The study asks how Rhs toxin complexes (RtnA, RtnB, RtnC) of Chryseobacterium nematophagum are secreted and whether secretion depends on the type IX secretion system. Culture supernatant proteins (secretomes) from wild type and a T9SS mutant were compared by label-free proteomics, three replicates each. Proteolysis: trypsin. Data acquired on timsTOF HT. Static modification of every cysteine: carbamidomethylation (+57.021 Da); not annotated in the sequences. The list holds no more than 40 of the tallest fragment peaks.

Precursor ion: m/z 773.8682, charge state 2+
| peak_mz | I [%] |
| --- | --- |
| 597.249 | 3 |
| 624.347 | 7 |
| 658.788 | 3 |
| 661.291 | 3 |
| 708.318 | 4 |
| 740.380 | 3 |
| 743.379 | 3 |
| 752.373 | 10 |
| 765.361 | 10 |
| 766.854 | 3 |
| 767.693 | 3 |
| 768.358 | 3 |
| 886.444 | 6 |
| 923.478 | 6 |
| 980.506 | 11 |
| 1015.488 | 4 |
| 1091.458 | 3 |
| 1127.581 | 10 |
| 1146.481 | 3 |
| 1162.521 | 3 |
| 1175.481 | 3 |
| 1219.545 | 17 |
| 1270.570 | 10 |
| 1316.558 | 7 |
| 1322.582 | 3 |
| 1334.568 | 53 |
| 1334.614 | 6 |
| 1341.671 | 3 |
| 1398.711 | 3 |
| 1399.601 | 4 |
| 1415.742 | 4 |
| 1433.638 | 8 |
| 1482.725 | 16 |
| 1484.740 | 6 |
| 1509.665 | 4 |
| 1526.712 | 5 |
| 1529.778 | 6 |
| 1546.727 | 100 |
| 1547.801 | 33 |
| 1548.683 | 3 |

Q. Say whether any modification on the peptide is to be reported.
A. Yes, list formylation on S3 and oxidation on M5.

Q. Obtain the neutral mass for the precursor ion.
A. It comes to 1545.722 Da, via (m/z − 1.00728) × 2.

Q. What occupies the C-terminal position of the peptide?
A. R, arginine.

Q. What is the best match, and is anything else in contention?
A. LVS[Formyl]GM[Oxidation]EFDSSFKR [90%]

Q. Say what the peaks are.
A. [(624.347, "y5+"), (886.444, "y7+"), (1015.488, "y8+"), (1162.521, "y9+"), (1219.545, "y10+"), (1334.568, "y11+"), (1433.638, "y12+"), (661.291, "b6+"), (1270.570, "y11-CH4SO+"), (1316.558, "y11-H2O+"), (658.788, "y11-H2O++"), (708.318, "y12-H2O++"), (1546.727, "p+")]

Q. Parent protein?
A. peptidylprolyl isomerase (D1631_10020, A0A3M7TKY7), residues 266 to 278.

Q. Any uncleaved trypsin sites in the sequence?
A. 1 left uncut: after K12.

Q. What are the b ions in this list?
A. b6.

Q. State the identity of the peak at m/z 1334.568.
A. m/z 1334.568, ion y11+, the last 11 residues (SGMEFDSSFKR), charge 1+.